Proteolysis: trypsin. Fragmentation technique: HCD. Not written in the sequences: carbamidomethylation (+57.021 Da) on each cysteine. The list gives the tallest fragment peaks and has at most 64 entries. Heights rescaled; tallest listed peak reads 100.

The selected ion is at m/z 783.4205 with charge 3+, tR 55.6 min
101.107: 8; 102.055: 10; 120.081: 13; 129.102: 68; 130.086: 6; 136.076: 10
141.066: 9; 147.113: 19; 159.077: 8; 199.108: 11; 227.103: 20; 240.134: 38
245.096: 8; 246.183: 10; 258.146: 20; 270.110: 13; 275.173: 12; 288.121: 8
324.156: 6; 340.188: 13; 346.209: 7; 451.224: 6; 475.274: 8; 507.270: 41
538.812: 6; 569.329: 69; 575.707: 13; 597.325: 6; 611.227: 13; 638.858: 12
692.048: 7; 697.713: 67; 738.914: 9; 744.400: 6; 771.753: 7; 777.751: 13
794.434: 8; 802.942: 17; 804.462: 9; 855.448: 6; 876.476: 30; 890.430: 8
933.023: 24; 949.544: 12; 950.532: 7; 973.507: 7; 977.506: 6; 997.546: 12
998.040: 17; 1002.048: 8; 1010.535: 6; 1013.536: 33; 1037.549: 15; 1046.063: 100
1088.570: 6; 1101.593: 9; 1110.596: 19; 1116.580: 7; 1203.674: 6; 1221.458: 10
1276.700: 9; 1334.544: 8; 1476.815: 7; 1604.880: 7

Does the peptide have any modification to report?
No, none.

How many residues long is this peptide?
Peptide length = 20 residues.

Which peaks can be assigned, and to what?
a1: 101.107
imm(E): 102.055
imm(F): 120.081
y1-H2O: 129.102
y1-NH3: 130.086
imm(Y): 136.076
y1: 147.113
internal EP-CO: 199.108
internal EP: 227.103
b2-H2O: 240.134
b2: 258.146
y2: 275.173
internal PEL: 340.188
y3: 346.209
y9++: 538.812
a5: 569.329
b5: 597.325
y11++: 638.858
y18+++: 697.713
y13++: 738.914
b6: 744.400
precursor-NH3+++: 777.751
y14-NH3++: 794.434
y14++: 802.942
b15-NH3++: 855.448
y15++: 876.476
y16++: 933.023
b8: 973.507
y17++: 997.546
y17++ 13C: 998.040
b17++: 1002.048
b18++: 1037.549
y18++: 1046.063
b19++: 1101.593
y19++: 1110.596
y11: 1276.700
y13: 1476.815
y14: 1604.880

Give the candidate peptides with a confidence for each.
KEPELFQTVAEGLRQLYAQK
Assignment confidence: 0.99